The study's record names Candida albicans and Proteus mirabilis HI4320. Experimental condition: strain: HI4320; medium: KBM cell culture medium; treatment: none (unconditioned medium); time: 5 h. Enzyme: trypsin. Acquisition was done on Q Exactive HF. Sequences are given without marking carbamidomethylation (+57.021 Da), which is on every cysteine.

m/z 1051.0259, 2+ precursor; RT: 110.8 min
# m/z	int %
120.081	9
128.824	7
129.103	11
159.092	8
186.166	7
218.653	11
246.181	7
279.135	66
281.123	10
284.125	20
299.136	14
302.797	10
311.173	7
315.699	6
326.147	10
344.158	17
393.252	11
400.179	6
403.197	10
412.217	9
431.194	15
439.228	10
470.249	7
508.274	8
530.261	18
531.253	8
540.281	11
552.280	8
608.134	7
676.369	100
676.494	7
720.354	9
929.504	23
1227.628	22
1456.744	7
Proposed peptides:
1. AGSGALTMGQPNSPGVPADFVK, fairly high
Modifications: none
Molecular formula: C91H145N25O30S
Calculated mass: 2100.0310 Da
Precursor mass error: +3.0 ppm
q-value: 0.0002
Protein: Glutamate-1-semialdehyde 2,1-aminomutase (hemL, B4EUE1)
Protein positions: 153-174
Species: Proteus mirabilis
Observed mass: 2100.037 Da
Annotation: 676.369 (y6+) | 929.504 (y9+) | 1227.628 (y12+) | 284.125 (PAD internal) | 530.261 (PADFV internal) | 344.158 (b5+) | 431.194 (PADF internal) | 299.136 (PNS internal) | 129.103 (y1-H2O+) | 540.281 (b7-H2O+) | 393.252 (y3+) | 439.228 (b6-H2O+) | 326.147 (b5-H2O+) | 281.123 (PNS-H2O internal) | 120.081 (F immonium) | 508.274 (y4+) | 552.280 (PNSPGV internal) | 246.181 (y2+)